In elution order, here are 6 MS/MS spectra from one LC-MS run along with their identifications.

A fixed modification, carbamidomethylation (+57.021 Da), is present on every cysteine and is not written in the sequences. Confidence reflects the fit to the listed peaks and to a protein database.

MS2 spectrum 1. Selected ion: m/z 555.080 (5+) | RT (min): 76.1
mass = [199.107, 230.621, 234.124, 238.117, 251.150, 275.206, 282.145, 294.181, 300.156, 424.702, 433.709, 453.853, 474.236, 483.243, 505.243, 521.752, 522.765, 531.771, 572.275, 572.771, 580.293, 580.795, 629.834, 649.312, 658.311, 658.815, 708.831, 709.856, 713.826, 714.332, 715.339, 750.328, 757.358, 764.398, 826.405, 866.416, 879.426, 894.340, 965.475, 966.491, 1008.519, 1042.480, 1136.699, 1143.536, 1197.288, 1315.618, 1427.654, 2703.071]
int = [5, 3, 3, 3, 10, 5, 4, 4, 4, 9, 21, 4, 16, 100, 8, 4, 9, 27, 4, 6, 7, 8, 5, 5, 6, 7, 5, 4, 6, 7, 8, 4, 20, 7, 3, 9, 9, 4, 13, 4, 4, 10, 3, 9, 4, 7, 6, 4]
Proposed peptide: LHTAGRDDVPPVPTTATYDTEQMKK
Chance of being right: 99%
Competing matches: none found
Order taken from the database: L1-H2, T3-D8, T15-A16, T20-M23
Labelled peaks: 275.206 is y2 | 764.398 is y6 | 879.426 is y7 | 1042.480 is y8 | 521.752 is y8++ | 1143.536 is y9 | 572.275 is y9++ | 1315.618 is y11 | 658.311 is y11++ | 708.831 is y12++ | 757.358 is y13++ | 505.243 is y13+++ | 251.150 is b2 | 866.416 is b8 | 433.709 is b8++ | 965.475 is b9 | 483.243 is b9++ | 531.771 is b10++ | 580.293 is b11++ | 629.834 is b12++ | 649.312 is y11-H2O++ | 424.702 is b8-H2O++ | 474.236 is b9-H2O++ | 522.765 is b10-H2O++ | 199.107 is int(PT) | 282.145 is int(PTT-H2O) | 294.181 is int(VPP) | 300.156 is int(PTT) | 580.795 is b11++ isotope | 658.815 is y11++ isotope

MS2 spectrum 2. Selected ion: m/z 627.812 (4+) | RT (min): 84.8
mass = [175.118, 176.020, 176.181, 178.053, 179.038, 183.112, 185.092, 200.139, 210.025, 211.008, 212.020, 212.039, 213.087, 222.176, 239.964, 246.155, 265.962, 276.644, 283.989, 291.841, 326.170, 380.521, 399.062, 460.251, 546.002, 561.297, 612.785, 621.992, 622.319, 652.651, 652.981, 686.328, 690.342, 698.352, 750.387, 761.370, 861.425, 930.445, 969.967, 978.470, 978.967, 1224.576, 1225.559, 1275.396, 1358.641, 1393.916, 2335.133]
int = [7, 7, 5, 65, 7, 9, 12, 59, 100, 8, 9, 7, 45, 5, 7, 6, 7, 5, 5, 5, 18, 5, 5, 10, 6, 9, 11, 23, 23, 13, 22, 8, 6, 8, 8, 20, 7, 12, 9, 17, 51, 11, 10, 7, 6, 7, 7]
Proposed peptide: NIPDLPSNASKFPHEYHTPTSR
Chance of being right: 90%
Competing matches: none found
Order taken from the database: N1-D4, P6-S10, P13-E15, P19-S21
Labelled peaks: 175.118 is y1 | 460.251 is y4 | 561.297 is y5 | 698.352 is y6 | 861.425 is y7 | 1224.576 is y10 | 612.785 is y10++ | 686.328 is y11++ | 750.387 is y12++ | 978.470 is y17++ | 652.651 is y17+++ | 690.342 is y18+++ | 969.967 is y17-NH3++ | 200.139 is a2 | 326.170 is int(IPD) | 652.981 is y17+++ isotope

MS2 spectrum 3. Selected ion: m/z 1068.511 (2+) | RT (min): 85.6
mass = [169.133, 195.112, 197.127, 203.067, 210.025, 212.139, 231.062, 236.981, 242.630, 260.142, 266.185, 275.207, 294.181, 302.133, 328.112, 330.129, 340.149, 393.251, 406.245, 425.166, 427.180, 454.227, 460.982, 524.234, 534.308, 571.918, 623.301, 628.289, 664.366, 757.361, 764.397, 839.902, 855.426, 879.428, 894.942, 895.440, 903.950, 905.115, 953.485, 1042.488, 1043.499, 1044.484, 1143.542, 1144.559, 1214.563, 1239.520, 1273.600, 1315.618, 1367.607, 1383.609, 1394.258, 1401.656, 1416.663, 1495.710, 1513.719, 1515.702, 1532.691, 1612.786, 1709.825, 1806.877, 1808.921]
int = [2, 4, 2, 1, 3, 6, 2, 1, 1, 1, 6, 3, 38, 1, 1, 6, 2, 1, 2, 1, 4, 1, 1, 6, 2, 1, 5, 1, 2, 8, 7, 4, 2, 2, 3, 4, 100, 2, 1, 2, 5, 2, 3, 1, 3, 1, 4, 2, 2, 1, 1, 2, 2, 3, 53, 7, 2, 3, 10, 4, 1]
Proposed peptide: DDVPPVPTTATYDTEQMKK
Chance of being right: 99%
Competing matches: none found
Order taken from the database: T14-E15
Labelled peaks: 275.207 is y2 | 406.245 is y3 | 534.308 is y4 | 764.397 is y6 | 879.428 is y7 | 1042.488 is y8 | 1143.542 is y9 | 1214.563 is y10 | 1315.618 is y11 | 1416.663 is y12 | 1513.719 is y13 | 757.361 is y13++ | 1612.786 is y14 | 1709.825 is y15 | 855.426 is y15++ | 1806.877 is y16 | 903.950 is y16++ | 953.485 is y17++ | 231.062 is b2 | 330.129 is b3 | 427.180 is b4 | 524.234 is b5 | 623.301 is b6 | 1495.710 is y13-H2O | 894.942 is y16-H2O++ | 895.440 is y16-NH3++ | 203.067 is a2 | 302.133 is a3 | 169.133 is int(VP-CO) | 195.112 is int(PP) | 197.127 is int(VP) | 260.142 is int(MK) | 294.181 is int(VPP) | 393.251 is int(VPPV)

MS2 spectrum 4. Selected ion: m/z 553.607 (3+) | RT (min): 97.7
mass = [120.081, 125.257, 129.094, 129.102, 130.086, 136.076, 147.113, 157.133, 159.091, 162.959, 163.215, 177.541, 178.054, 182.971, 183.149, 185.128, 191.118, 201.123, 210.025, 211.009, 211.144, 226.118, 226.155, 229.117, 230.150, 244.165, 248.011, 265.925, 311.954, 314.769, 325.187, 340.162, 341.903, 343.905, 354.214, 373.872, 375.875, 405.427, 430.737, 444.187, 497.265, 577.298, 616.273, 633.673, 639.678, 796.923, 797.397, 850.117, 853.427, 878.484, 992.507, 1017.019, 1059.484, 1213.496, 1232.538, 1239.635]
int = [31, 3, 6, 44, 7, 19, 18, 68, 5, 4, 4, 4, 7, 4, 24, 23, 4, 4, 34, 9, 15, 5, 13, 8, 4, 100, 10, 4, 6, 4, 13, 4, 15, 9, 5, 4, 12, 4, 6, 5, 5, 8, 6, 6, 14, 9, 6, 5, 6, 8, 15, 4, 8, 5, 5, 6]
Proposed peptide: ALEGTKDFGYFADPK
Chance of being right: 90%
Competing matches: none found
Order taken from the database: A1-L2, E3-K6, D7-Y10, F11-D13
Labelled peaks: 147.113 is y1 | 244.165 is y2 | 577.298 is y5 | 1059.484 is y9 | 185.128 is b2 | 129.102 is y1-H2O | 130.086 is y1-NH3 | 226.155 is y2-H2O | 157.133 is a2 | 230.150 is int(TK) | 120.081 is immonium F | 136.076 is immonium Y

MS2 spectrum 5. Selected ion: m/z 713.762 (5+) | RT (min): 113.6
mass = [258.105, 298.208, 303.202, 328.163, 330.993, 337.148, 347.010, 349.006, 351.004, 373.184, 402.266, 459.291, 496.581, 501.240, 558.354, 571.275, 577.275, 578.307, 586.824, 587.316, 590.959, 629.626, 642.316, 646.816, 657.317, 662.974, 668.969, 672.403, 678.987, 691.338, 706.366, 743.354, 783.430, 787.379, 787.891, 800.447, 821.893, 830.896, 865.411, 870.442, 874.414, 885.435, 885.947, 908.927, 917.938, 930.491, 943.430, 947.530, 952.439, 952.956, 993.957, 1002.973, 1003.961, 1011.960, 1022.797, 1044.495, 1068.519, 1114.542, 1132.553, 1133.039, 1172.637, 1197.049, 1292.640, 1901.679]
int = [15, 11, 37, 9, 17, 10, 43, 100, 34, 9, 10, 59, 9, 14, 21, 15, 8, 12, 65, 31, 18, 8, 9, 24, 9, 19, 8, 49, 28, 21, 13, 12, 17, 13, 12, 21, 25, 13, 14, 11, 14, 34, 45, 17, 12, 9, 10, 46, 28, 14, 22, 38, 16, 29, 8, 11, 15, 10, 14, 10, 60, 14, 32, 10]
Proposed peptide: YKLHDFSKLCPPSSSSSTLQEPQFQNVGVVGK
Chance of being right: 90%
Competing matches: none found
Order taken from the database: Y1-C10, P11-S14, S17-L19, P22-Q23, V30-K32
Labelled peaks: 303.202 is y3 | 402.266 is y4 | 459.291 is y5 | 558.354 is y6 | 672.403 is y7 | 800.447 is y8 | 947.530 is y9 | 1172.637 is y11 | 586.824 is y11++ | 1292.640 is b10 | 646.816 is b10++ | 830.896 is b14++ | 874.414 is b15++ | 917.938 is b16++ | 1068.519 is b19++ | 1132.553 is b20++ | 783.430 is y8-NH3 | 930.491 is y9-NH3 | 578.307 is y11-NH3++ | 706.366 is y13-H2O++ | 787.379 is b6-NH3 | 821.893 is b14-H2O++ | 865.411 is b15-H2O++ | 908.927 is b16-H2O++ | 952.439 is b17-H2O++ | 952.956 is b17-NH3++ | 1002.973 is b18-H2O++ | 258.105 is int(QE) | 373.184 is int(PQF) | 501.240 is int(PQFQ)

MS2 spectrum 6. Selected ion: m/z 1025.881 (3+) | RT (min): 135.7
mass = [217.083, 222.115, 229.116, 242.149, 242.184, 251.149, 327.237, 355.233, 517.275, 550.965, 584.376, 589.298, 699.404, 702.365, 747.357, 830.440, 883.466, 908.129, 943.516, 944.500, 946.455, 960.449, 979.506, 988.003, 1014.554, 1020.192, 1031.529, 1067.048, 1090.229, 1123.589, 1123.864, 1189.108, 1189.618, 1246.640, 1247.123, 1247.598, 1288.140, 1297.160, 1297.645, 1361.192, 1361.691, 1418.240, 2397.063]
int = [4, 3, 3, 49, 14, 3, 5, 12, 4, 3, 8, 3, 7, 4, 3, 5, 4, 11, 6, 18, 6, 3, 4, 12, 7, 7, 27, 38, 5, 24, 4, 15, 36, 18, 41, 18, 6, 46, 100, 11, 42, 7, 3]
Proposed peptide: GALLKTDMLASSPQLVTAVFRETEAAAER
Chance of being right: 90%
Competing matches: none found
Order taken from the database: G1-L3, P13-E22, T23-E24, A25-R29
Labelled peaks: 517.275 is y5 | 747.357 is y7 | 944.500 is y17++ | 988.003 is y18++ | 1031.529 is y19++ | 1067.048 is y20++ | 1123.589 is y21++ | 1189.108 is y22++ | 1246.640 is y23++ | 1297.160 is y24++ | 1361.192 is y25++ | 242.149 is b3 | 355.233 is b4 | 584.376 is b6 | 699.404 is b7 | 830.440 is b8 | 943.516 is b9 | 1014.554 is b10 | 979.506 is y18-NH3++ | 1288.140 is y24-H2O++ | 327.237 is a4 | 1020.192 is prec-NH3+++ | 217.083 is int(TD) | 242.184 is int(LK) | 1189.618 is y22++ isotope

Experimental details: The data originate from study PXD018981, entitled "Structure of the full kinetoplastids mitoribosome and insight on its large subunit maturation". Organisms in this study: Leishmania tarentolae and Trypanosoma cruzi cruzi. The digesting enzyme was trypsin. Mass spectrometer: Q Exactive.